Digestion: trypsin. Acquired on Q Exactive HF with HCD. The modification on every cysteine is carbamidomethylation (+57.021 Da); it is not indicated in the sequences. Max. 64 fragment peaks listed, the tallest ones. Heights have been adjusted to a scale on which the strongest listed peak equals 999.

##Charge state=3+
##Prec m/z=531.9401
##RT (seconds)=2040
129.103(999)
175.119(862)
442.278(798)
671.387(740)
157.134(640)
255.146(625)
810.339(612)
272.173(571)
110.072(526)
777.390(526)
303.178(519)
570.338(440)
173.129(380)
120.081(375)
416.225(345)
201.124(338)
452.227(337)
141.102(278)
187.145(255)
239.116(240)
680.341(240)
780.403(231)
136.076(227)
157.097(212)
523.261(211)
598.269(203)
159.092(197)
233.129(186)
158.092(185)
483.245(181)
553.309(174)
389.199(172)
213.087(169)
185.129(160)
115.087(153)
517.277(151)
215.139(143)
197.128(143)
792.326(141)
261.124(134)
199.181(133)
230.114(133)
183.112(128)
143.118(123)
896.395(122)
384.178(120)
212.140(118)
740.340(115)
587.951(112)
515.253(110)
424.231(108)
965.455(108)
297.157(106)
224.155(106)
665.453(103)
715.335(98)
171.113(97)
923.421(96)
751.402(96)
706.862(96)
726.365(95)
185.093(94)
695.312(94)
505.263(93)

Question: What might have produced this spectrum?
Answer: HTGGVAGDDITQGLPR
Certainty: 99%

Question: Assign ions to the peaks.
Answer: imm H = 110.072, internal GV-CO = 129.103, internal VA-CO = 143.118, internal GV = 157.097, y1-NH3 = 158.092, internal VA = 171.113, y1 = 175.119, internal IT-CO = 187.145, internal IT-H2O = 197.128, internal IT = 215.139, internal TQ = 230.114, b2 = 239.116, y2-NH3 = 255.146, y2 = 272.173, a5 = 424.231, y4 = 442.278, b5 = 452.227, b6 = 523.261, y5-NH3 = 553.309, y5 = 570.338, y6 = 671.387, b8 = 695.312, b9-H2O = 792.326, b9 = 810.339, b10 = 923.421

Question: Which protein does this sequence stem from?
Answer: DNA-directed RNA polymerase subunit beta' (rpoC, A0ABY6I9X6), residues 1010 to 1025.

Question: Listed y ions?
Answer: y1, y2, y4, y5 and y6.

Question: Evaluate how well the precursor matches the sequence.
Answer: The mass error is +4.9 ppm, as the calculated m/z is 531.9375.